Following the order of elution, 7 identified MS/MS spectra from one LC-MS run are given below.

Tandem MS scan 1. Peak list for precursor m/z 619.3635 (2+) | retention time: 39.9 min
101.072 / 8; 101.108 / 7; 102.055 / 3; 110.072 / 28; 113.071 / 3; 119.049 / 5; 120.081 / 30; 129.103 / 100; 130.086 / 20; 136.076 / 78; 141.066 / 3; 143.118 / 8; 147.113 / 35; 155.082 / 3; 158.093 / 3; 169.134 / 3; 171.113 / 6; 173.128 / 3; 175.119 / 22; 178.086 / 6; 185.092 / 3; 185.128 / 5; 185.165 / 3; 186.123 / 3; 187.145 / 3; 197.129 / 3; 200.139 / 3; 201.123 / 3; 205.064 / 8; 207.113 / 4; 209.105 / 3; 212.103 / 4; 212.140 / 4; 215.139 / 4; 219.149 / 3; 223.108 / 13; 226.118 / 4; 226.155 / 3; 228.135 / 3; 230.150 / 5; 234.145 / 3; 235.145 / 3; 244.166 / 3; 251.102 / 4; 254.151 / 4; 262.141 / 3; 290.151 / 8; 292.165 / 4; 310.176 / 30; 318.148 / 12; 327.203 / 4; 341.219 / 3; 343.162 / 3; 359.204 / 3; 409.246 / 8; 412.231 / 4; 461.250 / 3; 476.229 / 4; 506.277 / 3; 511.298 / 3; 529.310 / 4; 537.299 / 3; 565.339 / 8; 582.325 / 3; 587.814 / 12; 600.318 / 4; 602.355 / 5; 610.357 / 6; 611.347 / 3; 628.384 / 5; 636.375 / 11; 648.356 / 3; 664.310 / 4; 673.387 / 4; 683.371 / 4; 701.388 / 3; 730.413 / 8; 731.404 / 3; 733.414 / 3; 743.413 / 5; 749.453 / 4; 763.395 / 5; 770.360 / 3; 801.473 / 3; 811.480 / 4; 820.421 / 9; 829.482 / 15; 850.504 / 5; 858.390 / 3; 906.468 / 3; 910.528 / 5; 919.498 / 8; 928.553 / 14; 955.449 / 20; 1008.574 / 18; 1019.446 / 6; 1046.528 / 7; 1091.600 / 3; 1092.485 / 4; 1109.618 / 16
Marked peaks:
147.113	y(1)
310.176	y(2)
409.246	y(3)
565.339	y(5)
636.375	y(6)
749.453	y(7)
850.504	y(8)
1008.574	y(10)
1109.618	y(11)
230.150	b(2)
602.355	b(6)
673.387	b(7)
730.413	b(8)
829.482	b(9)
928.553	b(10)
1091.600	b(11)
129.103	y(1)-H2O
130.086	y(1)-NH3
292.165	y(2)-H2O
212.140	b(2)-H2O
811.480	b(9)-H2O
910.528	b(10)-H2O
537.299	b(11)-H2O++
101.108	a(1)
610.357	prec-H2O++
228.135	int. AGV
327.203	int. AGVV
341.219	int. IAGV
136.076	immonium Y
Sequence: KTGTTIAGVVYK (confident, 99%)
Precursor error: +3.8 ppm
Bond coverage: 10 of 11
From protein: Proteasome subunit beta type-7 (PSMB7, Q99436)
Protein's organism: Homo sapiens

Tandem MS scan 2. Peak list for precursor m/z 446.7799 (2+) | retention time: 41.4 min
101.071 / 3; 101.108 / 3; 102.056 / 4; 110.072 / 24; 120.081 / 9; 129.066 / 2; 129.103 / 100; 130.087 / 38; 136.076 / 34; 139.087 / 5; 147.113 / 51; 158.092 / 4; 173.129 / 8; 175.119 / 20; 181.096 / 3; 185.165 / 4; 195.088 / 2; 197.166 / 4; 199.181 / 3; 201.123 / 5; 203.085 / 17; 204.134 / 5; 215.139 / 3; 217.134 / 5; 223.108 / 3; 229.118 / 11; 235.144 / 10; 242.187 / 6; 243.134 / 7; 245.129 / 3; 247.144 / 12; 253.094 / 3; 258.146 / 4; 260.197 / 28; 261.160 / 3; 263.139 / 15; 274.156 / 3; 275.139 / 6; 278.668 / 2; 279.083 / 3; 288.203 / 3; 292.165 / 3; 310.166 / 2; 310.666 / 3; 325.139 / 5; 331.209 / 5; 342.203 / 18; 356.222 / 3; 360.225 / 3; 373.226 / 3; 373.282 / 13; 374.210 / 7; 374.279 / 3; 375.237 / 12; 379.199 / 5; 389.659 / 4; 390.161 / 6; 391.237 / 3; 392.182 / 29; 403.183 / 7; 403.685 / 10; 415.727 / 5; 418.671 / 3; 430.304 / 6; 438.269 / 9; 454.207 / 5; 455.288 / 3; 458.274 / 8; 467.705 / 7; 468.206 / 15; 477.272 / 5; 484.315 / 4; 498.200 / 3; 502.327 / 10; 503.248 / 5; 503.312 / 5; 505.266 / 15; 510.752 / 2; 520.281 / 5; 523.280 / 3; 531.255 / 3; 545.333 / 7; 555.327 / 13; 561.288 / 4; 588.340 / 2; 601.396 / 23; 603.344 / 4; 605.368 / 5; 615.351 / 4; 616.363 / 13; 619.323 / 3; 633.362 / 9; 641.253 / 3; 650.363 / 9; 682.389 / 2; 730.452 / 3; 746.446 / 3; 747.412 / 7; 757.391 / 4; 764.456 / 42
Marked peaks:
147.113	y(1)
260.197	y(2)
373.282	y(3)
502.327	y(4)
601.396	y(5)
764.456	y(6)
292.165	b(2)
391.237	b(3)
520.281	b(4)
633.362	b(5)
746.446	b(6)
129.103	y(1)-H2O
130.087	y(1)-NH3
242.187	y(2)-H2O
484.315	y(4)-H2O
274.156	b(2)-H2O
275.139	b(2)-NH3
373.226	b(3)-H2O
374.210	b(3)-NH3
503.248	b(4)-NH3
615.351	b(5)-H2O
101.108	a(1)
605.368	a(5)
438.269	prec-NH3++
342.203	int. VEL
356.222	int. ELL
392.182	int. YVE
455.288	int. VELL
505.266	int. YVEL
102.056	immonium E
136.076	immonium Y
Sequence: KYVELLK (confident, 99%)
Precursor error: +2.6 ppm
Bond coverage: 6 of 6
From protein: Inactive ubiquitin thioesterase OTULINL (OTULINL, Q9NUU6)
Protein's organism: Homo sapiens

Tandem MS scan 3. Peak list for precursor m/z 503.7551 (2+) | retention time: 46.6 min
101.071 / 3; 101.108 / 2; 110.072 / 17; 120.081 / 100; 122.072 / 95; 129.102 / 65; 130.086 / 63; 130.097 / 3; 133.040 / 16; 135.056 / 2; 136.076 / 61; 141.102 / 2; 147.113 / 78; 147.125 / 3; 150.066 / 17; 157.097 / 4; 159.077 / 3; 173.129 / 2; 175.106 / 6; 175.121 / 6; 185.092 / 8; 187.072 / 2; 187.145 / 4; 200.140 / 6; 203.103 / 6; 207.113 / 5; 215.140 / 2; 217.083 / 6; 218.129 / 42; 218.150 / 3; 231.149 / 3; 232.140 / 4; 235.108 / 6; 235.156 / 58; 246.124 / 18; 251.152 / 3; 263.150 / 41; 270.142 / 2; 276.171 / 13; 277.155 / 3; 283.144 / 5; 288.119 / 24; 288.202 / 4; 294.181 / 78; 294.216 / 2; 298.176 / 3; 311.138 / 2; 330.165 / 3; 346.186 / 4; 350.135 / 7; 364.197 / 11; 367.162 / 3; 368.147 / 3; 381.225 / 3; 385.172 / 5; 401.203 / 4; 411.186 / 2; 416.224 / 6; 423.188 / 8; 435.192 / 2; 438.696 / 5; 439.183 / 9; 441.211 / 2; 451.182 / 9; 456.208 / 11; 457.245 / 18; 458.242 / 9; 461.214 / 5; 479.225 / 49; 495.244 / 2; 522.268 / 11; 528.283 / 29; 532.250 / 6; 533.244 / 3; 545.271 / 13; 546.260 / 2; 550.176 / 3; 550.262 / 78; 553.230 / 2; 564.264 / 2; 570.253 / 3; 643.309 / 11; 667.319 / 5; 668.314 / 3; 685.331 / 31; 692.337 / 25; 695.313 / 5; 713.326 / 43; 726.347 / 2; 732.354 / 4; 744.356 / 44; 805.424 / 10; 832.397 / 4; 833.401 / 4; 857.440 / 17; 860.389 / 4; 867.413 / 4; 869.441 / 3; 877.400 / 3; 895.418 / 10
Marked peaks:
147.113	y(1)
294.181	y(2)
457.245	y(3)
298.176	b(3)
550.262	b(5)
713.326	b(6)
860.389	b(7)
129.102	y(1)-H2O
130.086	y(1)-NH3
276.171	y(2)-H2O
277.155	y(2)-NH3
532.250	b(5)-H2O
695.313	b(6)-H2O
173.129	a(2)
522.268	a(5)
685.331	a(6)
832.397	a(7)
495.244	prec-NH3++
101.108	immonium K
110.072	immonium H
120.081	immonium F
136.076	immonium Y
833.401	a(7) isotope
Sequence: SIPDHYFK (probable, 90%)
Precursor error: +3.6 ppm
Bond coverage: 4 of 7
From protein: Interleukin-7 receptor subunit alpha (IL7R, P16871)
Protein's organism: Homo sapiens

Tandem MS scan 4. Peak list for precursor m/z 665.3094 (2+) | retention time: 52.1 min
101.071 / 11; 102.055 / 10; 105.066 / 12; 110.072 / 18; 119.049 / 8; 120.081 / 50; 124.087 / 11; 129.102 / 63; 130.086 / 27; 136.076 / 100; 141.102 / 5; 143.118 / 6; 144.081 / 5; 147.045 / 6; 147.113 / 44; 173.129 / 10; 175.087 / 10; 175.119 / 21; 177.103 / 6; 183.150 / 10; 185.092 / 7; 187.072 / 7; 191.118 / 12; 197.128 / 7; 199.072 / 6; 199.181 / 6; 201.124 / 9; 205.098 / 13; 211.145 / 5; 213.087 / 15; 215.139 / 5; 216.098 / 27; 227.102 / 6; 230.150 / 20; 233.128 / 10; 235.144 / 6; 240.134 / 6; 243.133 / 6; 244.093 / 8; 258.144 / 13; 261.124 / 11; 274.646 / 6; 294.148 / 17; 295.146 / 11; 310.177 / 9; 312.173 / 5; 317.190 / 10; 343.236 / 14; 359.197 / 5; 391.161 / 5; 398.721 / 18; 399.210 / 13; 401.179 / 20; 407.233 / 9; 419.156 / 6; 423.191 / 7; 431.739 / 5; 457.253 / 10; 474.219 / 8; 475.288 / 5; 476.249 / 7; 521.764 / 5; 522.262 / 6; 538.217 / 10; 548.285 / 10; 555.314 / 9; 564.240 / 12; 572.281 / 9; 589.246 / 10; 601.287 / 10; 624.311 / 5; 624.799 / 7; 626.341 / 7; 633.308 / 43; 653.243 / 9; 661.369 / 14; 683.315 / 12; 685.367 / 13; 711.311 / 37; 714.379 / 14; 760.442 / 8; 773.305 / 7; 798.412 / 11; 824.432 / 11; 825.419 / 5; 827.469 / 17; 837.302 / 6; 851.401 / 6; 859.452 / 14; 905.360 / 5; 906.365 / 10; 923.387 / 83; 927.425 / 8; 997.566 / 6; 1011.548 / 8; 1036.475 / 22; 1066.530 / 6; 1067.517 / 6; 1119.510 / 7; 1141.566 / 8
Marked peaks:
147.113	y(1)
294.148	y(2)
407.233	y(3)
522.262	y(4)
401.179	b(3)
564.240	b(4)
711.311	b(5)
923.387	b(7)
1036.475	b(8)
129.102	y(1)-H2O
130.086	y(1)-NH3
230.150	y(2)-CH4SO
343.236	y(3)-CH4SO
555.314	y(5)-CH4SO
906.365	b(7)-NH3
1119.510	b(9)-CH4SO
683.315	a(5)
633.308	prec-CH4SO++
102.055	immonium E
120.081	immonium F
136.076	immonium Y
Sequence: REDYFPDLM(+15.99)K (probable, 90%)
Precursor error: -2.1 ppm
Bond coverage: 7 of 9
From protein: Actin-histidine N-methyltransferase (SETD3, Q86TU7)
Protein's organism: Homo sapiens

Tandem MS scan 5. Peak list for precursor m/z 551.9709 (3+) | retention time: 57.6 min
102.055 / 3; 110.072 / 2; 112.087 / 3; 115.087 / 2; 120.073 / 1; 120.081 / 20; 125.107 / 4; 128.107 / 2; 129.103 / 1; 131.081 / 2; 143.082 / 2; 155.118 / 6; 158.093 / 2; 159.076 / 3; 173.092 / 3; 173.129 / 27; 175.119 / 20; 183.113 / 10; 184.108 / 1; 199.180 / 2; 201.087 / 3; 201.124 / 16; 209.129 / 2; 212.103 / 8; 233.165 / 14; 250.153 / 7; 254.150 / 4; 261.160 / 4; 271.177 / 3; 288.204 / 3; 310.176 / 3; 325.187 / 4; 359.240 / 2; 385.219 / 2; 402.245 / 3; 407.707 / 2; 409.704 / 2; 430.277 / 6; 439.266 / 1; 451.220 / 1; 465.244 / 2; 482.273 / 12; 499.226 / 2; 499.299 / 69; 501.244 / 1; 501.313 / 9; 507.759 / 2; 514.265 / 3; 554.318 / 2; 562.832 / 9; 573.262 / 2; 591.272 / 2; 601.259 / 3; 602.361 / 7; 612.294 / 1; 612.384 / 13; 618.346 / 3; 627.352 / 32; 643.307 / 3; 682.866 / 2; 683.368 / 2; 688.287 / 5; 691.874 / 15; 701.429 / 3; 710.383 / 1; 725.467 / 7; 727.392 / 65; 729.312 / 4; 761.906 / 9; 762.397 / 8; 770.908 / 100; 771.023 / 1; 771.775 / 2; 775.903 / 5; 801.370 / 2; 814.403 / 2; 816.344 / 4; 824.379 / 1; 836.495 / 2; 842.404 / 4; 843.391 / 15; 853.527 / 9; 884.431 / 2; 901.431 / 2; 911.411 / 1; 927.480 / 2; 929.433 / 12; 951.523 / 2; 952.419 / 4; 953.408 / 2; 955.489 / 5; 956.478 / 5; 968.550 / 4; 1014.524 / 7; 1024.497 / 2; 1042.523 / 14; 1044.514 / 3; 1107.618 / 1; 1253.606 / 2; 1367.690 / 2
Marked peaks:
175.119	y(1)
288.204	y(2)
402.245	y(3)
499.299	y(4)
250.153	y(4)++
612.384	y(5)
725.467	y(6)
853.527	y(7)
968.550	y(8)
562.832	y(9)++
627.352	y(10)++
691.874	y(11)++
727.392	y(12)++
770.908	y(13)++
201.124	b(2)
801.370	b(7)
929.433	b(8)
1042.523	b(9)
158.093	y(1)-NH3
271.177	y(2)-NH3
385.219	y(3)-NH3
482.273	y(4)-NH3
836.495	y(7)-NH3
951.523	y(8)-NH3
1107.618	y(9)-NH3
554.318	y(9)-NH3++
618.346	y(10)-H2O++
682.866	y(11)-H2O++
761.906	y(13)-H2O++
762.397	y(13)-NH3++
183.113	b(2)-H2O
254.150	b(3)-H2O
173.129	a(2)
1014.524	a(9)
131.081	int. SA-CO
159.076	int. SA
173.092	int. AE-CO
184.108	int. PN-CO
201.087	int. AE
212.103	int. PN
325.187	int. LPN
102.055	immonium E
112.087	immonium R-NH3
683.368	y(11)-H2O++ isotope
Sequence: LSAEERDQLLPNLR (confident, 99%)
Precursor error: +3.8 ppm
Bond coverage: 13 of 13
From protein: Pterin-4-alpha-carbinolamine dehydratase (PCBD1, P61457)
Protein's organism: Homo sapiens

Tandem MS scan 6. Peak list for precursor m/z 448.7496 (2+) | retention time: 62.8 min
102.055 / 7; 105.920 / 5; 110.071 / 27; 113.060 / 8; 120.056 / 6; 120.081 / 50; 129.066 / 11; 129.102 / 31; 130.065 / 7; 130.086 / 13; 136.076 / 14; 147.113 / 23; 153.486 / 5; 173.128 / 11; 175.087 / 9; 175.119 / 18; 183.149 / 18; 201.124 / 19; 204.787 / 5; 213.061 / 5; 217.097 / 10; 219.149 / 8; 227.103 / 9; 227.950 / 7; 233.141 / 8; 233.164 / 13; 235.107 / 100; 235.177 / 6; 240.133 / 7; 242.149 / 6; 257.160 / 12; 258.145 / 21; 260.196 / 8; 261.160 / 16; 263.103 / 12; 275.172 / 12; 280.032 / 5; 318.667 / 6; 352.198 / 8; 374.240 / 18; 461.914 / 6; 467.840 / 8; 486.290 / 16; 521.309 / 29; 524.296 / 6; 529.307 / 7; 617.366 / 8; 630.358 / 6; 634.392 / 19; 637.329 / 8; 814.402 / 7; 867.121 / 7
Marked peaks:
147.113	y(1)
275.172	y(2)
374.240	y(3)
521.309	y(4)
261.160	y(4)++
634.392	y(5)
263.103	b(2)
129.102	y(1)-H2O
130.086	y(1)-NH3
257.160	y(2)-H2O
258.145	y(2)-NH3
617.366	y(5)-NH3
235.107	a(2)
120.081	immonium F
Sequence: DFIFVQK (probable, 90%) / DFFLVQK (unlikely, 10%)
More than one sequence is compatible with the scan.
Precursor error: +4.8 ppm
Bond coverage: 5 of 6
From protein: Transcriptional-regulating factor 1 (TRERF1, Q96PN7)
Protein's organism: Homo sapiens

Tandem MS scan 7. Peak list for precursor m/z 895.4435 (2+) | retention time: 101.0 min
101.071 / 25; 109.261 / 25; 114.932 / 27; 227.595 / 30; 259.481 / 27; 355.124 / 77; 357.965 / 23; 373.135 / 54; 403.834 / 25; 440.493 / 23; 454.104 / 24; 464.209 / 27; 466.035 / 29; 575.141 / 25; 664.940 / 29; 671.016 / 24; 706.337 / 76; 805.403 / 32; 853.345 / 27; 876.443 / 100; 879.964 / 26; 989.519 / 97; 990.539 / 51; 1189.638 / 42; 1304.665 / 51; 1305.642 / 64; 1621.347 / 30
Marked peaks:
464.209	y(4)
706.337	y(6)
805.403	y(7)
876.443	y(8)
989.519	y(9)
1189.638	y(11)
1304.665	y(12)
373.135	b(3)
355.124	b(3)-H2O
101.071	immonium Q
Sequence: EDQLDTVLAVLEDSSR (confident, 99%)
Precursor error: -0.9 ppm
Bond coverage: 8 of 15
From protein: Integrator complex subunit 4 (INTS4, Q96HW7)
Protein's organism: Homo sapiens

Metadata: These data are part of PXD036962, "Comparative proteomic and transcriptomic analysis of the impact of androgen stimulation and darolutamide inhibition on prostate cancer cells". The sample comes from Homo sapiens. Sample conditions: strain: VCaP; material: prostate cancer cell line. Enzyme: trypsin. The peptide ions were fragmented by HCD; the mass spectrometer was Q Exactive Plus.